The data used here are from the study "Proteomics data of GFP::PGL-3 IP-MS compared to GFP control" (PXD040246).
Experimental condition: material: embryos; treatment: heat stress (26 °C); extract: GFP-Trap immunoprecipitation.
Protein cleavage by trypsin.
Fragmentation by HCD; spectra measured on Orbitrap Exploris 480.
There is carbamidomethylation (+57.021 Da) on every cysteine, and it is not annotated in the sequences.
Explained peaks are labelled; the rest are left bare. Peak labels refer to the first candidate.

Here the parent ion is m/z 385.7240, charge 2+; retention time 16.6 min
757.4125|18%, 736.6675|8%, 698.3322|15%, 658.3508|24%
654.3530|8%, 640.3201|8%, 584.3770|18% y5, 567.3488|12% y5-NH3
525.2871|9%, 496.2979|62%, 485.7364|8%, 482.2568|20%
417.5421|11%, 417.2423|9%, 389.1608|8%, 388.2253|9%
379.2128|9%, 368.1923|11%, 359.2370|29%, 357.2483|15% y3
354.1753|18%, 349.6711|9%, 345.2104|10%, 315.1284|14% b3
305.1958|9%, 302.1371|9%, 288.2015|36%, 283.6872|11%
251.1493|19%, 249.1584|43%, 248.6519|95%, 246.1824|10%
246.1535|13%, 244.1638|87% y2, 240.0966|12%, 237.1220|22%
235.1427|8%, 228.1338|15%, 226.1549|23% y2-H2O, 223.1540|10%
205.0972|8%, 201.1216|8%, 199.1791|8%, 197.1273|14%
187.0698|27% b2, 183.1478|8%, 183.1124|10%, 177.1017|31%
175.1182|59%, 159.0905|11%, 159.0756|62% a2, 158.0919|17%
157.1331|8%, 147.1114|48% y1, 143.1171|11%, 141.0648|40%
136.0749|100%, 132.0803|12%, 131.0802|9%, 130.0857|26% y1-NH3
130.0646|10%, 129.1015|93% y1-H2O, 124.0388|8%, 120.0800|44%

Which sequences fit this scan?
GEQVLPK
ID confidence: strong

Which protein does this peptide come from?
ATPase morc-1 (morc-1, Q23243), residues 257 to 263.